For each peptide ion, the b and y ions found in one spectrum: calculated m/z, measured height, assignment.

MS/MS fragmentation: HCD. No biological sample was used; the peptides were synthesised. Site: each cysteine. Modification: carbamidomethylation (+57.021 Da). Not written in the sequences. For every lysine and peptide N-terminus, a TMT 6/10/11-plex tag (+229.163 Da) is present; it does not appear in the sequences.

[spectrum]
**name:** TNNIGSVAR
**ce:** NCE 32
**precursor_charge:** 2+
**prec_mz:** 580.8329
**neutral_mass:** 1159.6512
# m/e,rel. int.,Ion
175.119,999,y1
331.218,210,b1
445.261,110,b2
489.278,220,y5
559.304,649,b3
602.362,110,y6
672.388,260,b4
716.405,180,y7
729.409,280,b5
816.441,799,b6
830.448,480,y8
915.510,519,b7
986.547,769,b8

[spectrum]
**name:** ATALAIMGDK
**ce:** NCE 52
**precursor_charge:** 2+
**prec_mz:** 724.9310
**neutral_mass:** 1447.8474
# m/e,rel. int.,Ion
301.207,799,b1
376.276,430,y1
402.255,909,b2
473.292,999,b3
491.303,40,y2
548.324,80,y3
586.376,500,b4
657.413,240,b5
679.365,50,y4
770.497,20,b6
792.449,10,y5

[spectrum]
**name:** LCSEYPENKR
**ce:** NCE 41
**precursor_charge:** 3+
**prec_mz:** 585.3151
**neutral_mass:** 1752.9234
# m/e,rel. int.,Ion
175.119,310,y1
266.692,20,y2(2+)
323.714,200,y3(2+)
343.254,230,b1
436.761,200,y5(2+)
503.285,250,b2
518.293,310,y6(2+)
582.814,40,y7(2+)
590.317,310,b3
626.330,90,y8(2+)
646.420,80,y3
706.346,360,y9(2+)
719.360,999,b4
775.462,40,y4
790.413,190,b9(2+)
872.515,440,y5
882.423,400,b5
1035.578,120,y6
1108.518,70,b7
1164.621,60,y7
1251.653,130,y8
1411.684,100,y9

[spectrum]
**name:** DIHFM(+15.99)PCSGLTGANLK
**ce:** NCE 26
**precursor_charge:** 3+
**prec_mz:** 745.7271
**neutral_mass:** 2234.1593
# m/e,rel. int.,Ion
371.708,250,b4(2+)
376.276,500,y1
445.226,999,b5(2+)
489.360,250,y2
573.767,250,b7(2+)
595.340,250,b3
603.403,375,y3
617.283,250,b8(2+)
645.794,375,b9(2+)
673.869,999,y11(2+)
702.336,749,b10(2+)
731.461,999,y5
742.409,250,b4
752.860,375,b11(2+)
781.371,125,b12(2+)
816.889,250,b13(2+)
832.509,999,y6
873.911,125,b14(2+)
889.444,749,b5
1002.615,250,y8
1089.646,250,y9
1346.730,375,y11

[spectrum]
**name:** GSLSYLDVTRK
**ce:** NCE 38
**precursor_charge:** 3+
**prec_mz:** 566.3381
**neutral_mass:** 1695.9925
# m/e,rel. int.,Ion
266.692,20,y2(2+)
287.192,40,b1
317.216,30,y3(2+)
366.750,999,y4(2+)
374.224,60,b2
376.276,190,y1
424.264,30,y5(2+)
480.806,20,y6(2+)
487.308,70,b3
562.337,20,y7(2+)
574.340,210,b4
605.853,30,y8(2+)
633.424,10,y3
661.369,30,b10(2+)
662.395,30,y9(2+)
705.911,30,y10(2+)
732.493,20,y4
737.403,140,b5
847.520,20,y5
850.487,30,b6
960.604,20,y6
965.514,210,b7
1064.583,10,b8

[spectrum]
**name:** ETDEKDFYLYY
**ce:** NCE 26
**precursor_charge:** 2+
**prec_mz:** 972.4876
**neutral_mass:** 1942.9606
# m/e,rel. int.,Ion
345.145,30,y2
359.213,40,b1
460.260,10,b2
531.298,20,b5(2+)
575.287,130,b3
588.811,380,b6(2+)
662.345,130,b7(2+)
704.330,30,b4
743.877,519,b8(2+)
800.419,999,b9(2+)
881.951,819,b10(2+)
1176.615,40,b6
1240.645,20,y7
1323.683,20,b7
1369.688,90,y8
1484.715,10,y9
1486.747,30,b8
1585.762,30,y10
1599.831,20,b9

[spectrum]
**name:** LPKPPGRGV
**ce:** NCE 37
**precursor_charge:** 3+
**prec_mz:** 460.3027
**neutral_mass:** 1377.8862
# m/e,rel. int.,Ion
118.086,20,y1
175.108,40,y2
291.672,20,y6(2+)
343.254,400,b1
399.286,579,b3(2+)
447.812,40,b4(2+)
470.301,50,y7(2+)
485.283,60,y5
518.827,999,y8(2+)
524.850,90,b6(2+)
582.336,290,y6
939.594,10,y7
1036.646,40,y8

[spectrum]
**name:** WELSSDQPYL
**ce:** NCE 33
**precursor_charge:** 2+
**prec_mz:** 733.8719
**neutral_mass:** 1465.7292
# m/e,rel. int.,Ion
295.165,250,y2
392.218,410,y3
416.250,100,b1
545.292,280,b2
658.376,380,b3
745.408,280,b4
832.440,150,b5
947.467,769,b6
1075.526,999,b7

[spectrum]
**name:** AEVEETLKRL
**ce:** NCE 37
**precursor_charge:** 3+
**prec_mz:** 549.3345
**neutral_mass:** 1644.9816
# m/e,rel. int.,Ion
132.102,40,y1
288.203,70,y2
301.207,210,b1
323.234,60,y3(2+)
379.776,60,y4(2+)
430.250,519,b2
430.300,999,y5(2+)
494.821,879,y6(2+)
529.318,679,b3
559.343,80,y7(2+)
608.877,420,y8(2+)
645.461,30,y3
658.361,969,b4
673.398,240,y9(2+)
679.900,400,b8(2+)
787.404,529,b5
888.451,170,b6
988.635,30,y6
1117.678,50,y7
1216.746,20,y8